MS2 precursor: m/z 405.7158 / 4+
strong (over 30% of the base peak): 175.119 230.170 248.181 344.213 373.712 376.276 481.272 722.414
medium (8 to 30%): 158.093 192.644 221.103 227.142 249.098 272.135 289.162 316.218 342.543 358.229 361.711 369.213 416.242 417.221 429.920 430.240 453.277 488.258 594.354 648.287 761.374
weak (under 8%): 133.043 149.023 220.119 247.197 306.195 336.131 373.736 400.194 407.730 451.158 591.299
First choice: (tmt)-NHLQHLC(cam)AQNR
Assignment confidence: very high, 99%
Competing matches: n/a
Elemental formula: C64[13C]4H111N24[15N]O19S
Calculated mass: 1618.8313 Da
Cleavages seen: 10 of 10
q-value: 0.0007
Protein match: FYVE, RhoGEF and PH domain-containing protein 6 (FGD6, Q6ZV73)
Order not fixed by the main ion series: none
Peaks accounted for: 133.043 is imm. C(cam), 158.093 is y1-NH3, 175.119 is y1, 230.170 is whole tag, 272.135 is y2-NH3, 289.162 is y2, 316.218 is a1, 344.213 is b1, 361.711 is b4^2, 400.194 is y3-NH3, 417.221 is y3, 430.240 is b5^2, 453.277 is a2, 481.272 is b2, 488.258 is y4, 594.354 is b3, 648.287 is y5, 722.414 is b4, 761.374 is y6

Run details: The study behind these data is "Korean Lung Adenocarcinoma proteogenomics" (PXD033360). The sample comes from Homo sapiens. Recorded for this sample: material: lung tissue; clinical group: never-smoker lung adenocarcinoma without EGFR or ALK alteration; extract: tryptic peptides, high-pH reversed-phase fraction, global proteome; fraction: 18. The proteins underwent trypsin digestion. The fragmentation method was HCD, and the measurements were made on Q Exactive.